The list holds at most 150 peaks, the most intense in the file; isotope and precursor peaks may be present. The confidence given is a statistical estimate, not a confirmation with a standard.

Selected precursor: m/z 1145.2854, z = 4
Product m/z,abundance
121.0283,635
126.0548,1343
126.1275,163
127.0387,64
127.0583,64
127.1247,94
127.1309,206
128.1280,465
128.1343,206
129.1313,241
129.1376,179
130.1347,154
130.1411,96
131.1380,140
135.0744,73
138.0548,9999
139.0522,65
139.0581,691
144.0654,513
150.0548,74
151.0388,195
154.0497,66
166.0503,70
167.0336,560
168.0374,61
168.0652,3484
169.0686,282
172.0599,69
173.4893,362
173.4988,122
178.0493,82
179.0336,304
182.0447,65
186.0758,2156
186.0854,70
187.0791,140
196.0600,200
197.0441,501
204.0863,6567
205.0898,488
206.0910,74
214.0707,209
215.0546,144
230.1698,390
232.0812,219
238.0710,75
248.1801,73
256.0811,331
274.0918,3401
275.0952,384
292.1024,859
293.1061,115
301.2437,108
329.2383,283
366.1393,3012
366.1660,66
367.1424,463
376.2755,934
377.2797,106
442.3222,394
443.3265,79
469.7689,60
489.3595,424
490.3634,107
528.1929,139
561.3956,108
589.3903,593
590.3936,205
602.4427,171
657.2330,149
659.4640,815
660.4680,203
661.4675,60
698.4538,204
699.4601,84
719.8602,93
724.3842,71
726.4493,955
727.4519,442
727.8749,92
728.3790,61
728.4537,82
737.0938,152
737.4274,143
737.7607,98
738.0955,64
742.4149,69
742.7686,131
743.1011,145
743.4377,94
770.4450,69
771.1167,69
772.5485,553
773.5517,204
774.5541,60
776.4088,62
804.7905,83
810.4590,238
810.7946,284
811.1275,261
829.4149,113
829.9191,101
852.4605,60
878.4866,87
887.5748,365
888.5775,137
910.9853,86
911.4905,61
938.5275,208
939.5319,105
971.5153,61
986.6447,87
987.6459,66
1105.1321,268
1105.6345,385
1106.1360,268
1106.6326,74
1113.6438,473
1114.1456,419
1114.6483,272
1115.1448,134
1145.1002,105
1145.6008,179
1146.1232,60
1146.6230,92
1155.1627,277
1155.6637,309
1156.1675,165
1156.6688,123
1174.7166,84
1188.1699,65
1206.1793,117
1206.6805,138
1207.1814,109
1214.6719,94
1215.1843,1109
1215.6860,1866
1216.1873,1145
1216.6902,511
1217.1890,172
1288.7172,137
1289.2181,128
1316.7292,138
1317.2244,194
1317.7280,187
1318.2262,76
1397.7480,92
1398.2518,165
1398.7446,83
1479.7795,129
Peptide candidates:
* [TMT6plex]-VIFHPDNSTVDIGLIK[TMT6plex], glycosylated (about 2352 Da of glycan, composition uncertain) | 0.90
Peak identities: 126.1275 [tag reporter]; 127.1247 [tag reporter]; 127.1309 [tag reporter]; 128.1280 [tag reporter]; 128.1343 [tag reporter]; 129.1313 [tag reporter]; 129.1376 [tag reporter]; 130.1347 [tag reporter]; 130.1411 [tag reporter]; 131.1380 [tag reporter]; 138.0548 [ox HexNAc fragment]; 139.0581 [ox HexNAc fragment iso1]; 144.0654 [ox HexNAc fragment]; 168.0652 [ox HexNAc-2H2O]; 169.0686 [ox HexNAc-2H2O iso1]; 186.0758 [ox HexNAc-H2O]; 187.0791 [ox HexNAc-H2O iso1]; 204.0863 [ox HexNAc]; 205.0898 [ox HexNAc iso1]; 206.0910 [ox HexNAc iso2]; 230.1698 [tag ion]; 274.0918 [ox NeuAc-H2O]; 275.0952 [ox NeuAc-H2O iso1]; 292.1024 [ox NeuAc]; 293.1061 [ox NeuAc iso1]; 301.2437 [a1]; 329.2383 [b1]; 366.1393 [ox HexHexNAc]; 367.1424 [ox HexHexNAc iso1]; 376.2755 [y1]; 377.2797 [y1 iso1]; 442.3222 [b2]; 443.3265 [b2 iso1]; 489.3595 [y2]; 490.3634 [y2 iso1]; 528.1929 [ox Hex2HexNAc]; 561.3956 [a3]; 589.3903 [b3]; 590.3936 [b3 iso1]; 602.4427 [y3]; 657.2330 [ox HexHexNAcNeuAc]; 659.4640 [y4]; 660.4680 [y4 iso1]; 661.4675 [y4 iso2]; 698.4538 [a4]; 699.4601 [a4 iso1]; 726.4493 [b4]; 727.4519 [b4 iso1]; 728.4537 [b4 iso2]; 742.7686 [Y0(3+)]; 743.1011 [Y0(3+) iso1]; 743.4377 [Y0(3+) iso2]; 772.5485 [y5]; 773.5517 [y5 iso1]; 774.5541 [y5 iso2]; 887.5748 [y6]; 888.5775 [y6 iso1]; 938.5275 [b6]; 939.5319 [b6 iso1]; 1113.6438 [Y0(2+)]; 1114.1456 [Y0(2+) iso1]; 1114.6483 [Y0(2+) iso2]; 1115.1448 [Y0(2+) iso3]; 1215.1843 [Y1(2+)]; 1215.6860 [Y1(2+) iso1]; 1216.1873 [Y1(2+) iso2]; 1216.6902 [Y1(2+) iso3]; 1316.7292 [Y2(2+)]; 1317.2244 [Y2(2+) iso1]; 1317.7280 [Y2(2+) iso2]; 1318.2262 [Y2(2+) iso3]

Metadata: The material is from Sus scrofa domesticus. Sample conditions: strain: Large White; material: myocardial tissue. The enzyme used for digestion was trypsin. These are HCD spectra acquired on Orbitrap Fusion.